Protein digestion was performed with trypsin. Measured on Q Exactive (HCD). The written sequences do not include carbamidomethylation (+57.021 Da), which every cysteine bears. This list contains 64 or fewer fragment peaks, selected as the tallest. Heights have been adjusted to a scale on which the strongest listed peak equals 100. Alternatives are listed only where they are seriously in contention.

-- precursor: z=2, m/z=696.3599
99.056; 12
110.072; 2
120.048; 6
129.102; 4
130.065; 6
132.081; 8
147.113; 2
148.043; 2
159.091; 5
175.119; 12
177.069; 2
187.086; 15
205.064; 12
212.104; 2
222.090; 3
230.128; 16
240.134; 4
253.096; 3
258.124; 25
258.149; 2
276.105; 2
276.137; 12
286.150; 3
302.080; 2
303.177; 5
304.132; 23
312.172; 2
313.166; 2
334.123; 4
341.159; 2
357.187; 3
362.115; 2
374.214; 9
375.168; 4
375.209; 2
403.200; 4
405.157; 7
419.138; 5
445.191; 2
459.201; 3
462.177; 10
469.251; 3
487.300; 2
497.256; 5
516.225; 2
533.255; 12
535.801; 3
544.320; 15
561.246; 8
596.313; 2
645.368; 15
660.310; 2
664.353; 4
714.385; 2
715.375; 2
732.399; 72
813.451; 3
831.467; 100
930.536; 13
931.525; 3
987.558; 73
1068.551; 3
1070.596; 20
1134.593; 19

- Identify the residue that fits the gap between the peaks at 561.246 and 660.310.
  Taking the difference yields 99.064, in agreement with valine (V), residue mass 99.068.

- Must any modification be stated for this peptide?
  Yes. Modification list: oxidation on M3.

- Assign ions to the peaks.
  159.091	W immonium
175.119	y1
177.069	internal M(+15.99)G-CO
205.064	internal M(+15.99)G
230.128	a2
258.124	b2
286.150	y2-NH3
303.177	y2
304.132	internal M(+15.99)GV
334.123	internal WM(+15.99)
341.159	b3-CH4SO
357.187	y3-NH3
374.214	y3
403.200	internal M(+15.99)GVV
405.157	b3
462.177	b4
487.300	y4
533.255	a5
544.320	y5
561.246	b5
645.368	y6
660.310	b6
714.385	y7-H2O
715.375	y7-NH3
732.399	y7
813.451	y8-H2O
831.467	y8
930.536	y9
987.558	y10
1070.596	y11-CH4SO
1134.593	y11

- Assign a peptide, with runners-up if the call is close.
  AWM(+15.99)GVVSTGLAQR
Probability correct: 99%

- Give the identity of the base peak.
  m/z: 831.467 | Ion: y8 | Description: the last 8 residues (VSTGLAQR), charge 1+

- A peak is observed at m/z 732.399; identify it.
  The identity of the m/z 732.399 peak is y7: the last 7 residues (STGLAQR), charge 1+.